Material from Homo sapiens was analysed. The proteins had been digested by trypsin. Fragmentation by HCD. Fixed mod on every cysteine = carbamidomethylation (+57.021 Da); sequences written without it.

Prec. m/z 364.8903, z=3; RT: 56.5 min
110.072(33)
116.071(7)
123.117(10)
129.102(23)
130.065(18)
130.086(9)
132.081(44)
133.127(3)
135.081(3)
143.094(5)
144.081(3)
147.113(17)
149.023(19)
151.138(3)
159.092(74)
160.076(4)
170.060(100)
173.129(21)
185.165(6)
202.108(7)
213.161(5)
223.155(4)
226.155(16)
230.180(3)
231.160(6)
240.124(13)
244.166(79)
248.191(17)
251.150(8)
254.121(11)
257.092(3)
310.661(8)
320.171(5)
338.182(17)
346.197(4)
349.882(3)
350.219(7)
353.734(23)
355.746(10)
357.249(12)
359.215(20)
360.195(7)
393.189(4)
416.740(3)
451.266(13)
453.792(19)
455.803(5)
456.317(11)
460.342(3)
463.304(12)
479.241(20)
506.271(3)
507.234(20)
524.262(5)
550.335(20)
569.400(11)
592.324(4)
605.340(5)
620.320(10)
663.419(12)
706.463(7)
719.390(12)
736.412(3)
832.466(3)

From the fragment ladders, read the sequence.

With m/z 364.8903 and charge 3+, the precursor has a neutral mass of 1091.649 Da.

y series read C-terminus first; origin at water plus a proton (19.018):
y1 147.113: +128.095 = K
y2 244.166: +97.053 = P
y3 357.249: +113.083 = L/I
y4 456.317: +99.068 = V
y5 569.400: +113.083 = L/I
y6 706.463: +137.063 = H
The whole peptide (MH+) lies 386.19 above the last y ion, matching a gap, not read here

b ladder (N-terminus first), start = proton (1.007):
b(n) 524.262: +523.255 = a gap, not read here
b(n) 736.412: +212.150 = a gap that could be L/I + V
MH+ less water exceeds the last b ion by 338.23, corresponding to a gap, not read here

These singly charged ions give only part of the sequence: {386.19}HLVLPK. L = Leu or Ile.

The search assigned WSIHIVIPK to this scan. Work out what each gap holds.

The gap of 386.19 is WSI, calculated 386.195.
Total: 1091.649 Da calculated, 1091.649 Da from the precursor.

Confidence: 0.99
Marked peaks: imm. H (110.072), y1-18 (129.102), y1-17 (130.086), y1 (147.113), imm. W (159.092), y2-18 (226.155), y2 (244.166), int. SIH-18 (320.171), int. SIH (338.182), int. HIV (350.219), y6^2 (353.734), y3 (357.249), p-17^3 (359.215), int. SIHI (451.266), y8^2 (453.792), y4 (456.317), int. IHIV (463.304), b4 (524.262), y5 (569.400), y6 (706.463), b6 (736.412)